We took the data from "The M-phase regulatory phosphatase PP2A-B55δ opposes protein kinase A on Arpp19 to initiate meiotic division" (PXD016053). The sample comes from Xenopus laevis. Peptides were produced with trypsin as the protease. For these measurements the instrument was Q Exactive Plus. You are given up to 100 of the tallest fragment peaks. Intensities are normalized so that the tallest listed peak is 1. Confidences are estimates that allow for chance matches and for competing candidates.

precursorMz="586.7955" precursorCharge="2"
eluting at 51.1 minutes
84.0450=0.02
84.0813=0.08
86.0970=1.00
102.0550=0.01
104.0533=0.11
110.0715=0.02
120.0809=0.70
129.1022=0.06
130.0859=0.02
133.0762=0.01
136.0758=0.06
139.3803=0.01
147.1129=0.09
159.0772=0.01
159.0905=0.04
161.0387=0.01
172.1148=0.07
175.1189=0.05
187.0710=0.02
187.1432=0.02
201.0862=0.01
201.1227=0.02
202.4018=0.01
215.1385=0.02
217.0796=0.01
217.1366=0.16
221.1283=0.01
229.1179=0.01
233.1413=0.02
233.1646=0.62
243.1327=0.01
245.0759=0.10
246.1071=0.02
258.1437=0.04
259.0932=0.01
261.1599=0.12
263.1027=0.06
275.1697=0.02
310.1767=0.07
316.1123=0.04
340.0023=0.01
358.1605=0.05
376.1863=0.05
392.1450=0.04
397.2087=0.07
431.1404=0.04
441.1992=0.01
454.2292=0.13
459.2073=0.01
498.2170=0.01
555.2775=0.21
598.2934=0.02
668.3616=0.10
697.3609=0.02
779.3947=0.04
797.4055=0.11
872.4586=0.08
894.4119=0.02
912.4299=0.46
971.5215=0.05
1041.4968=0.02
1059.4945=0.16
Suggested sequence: LFDELTGSYK
Match probability: 99%
Modified residues: none
Molecular formula: C54H81N11O18
Mass error: +0.3 ppm
Explained intensity: 83%
Bonds covered: 9 of 9
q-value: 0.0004
Precursor neutral mass: 1171.576 Da
Order not shown by the fragments: none
Peak annotations:
ion	m/z
imm. E-H2O	84.0450
imm. K-NH3	84.0813
imm. L/I	86.0970
imm. E	102.0550
imm. F	120.0809
y1-H2O	129.1022
y1-NH3	130.0859
imm. Y	136.0758
y1	147.1129
TG internal	159.0772
LT-CO internal	187.1432
LT internal	215.1385
a2	233.1646
EL internal	243.1327
DE internal	245.0759
TGS internal	246.1071
b2	261.1599
FD internal	263.1027
y2	310.1767
DEL internal	358.1605
b3	376.1863
FDE internal	392.1450
y3	397.2087
y4	454.2292
DELT internal	459.2073
y5	555.2775
y6	668.3616
y7-H2O	779.3947
y7	797.4055
y8-H2O	894.4119
y8	912.4299
y9-H2O	1041.4968
y9	1059.4945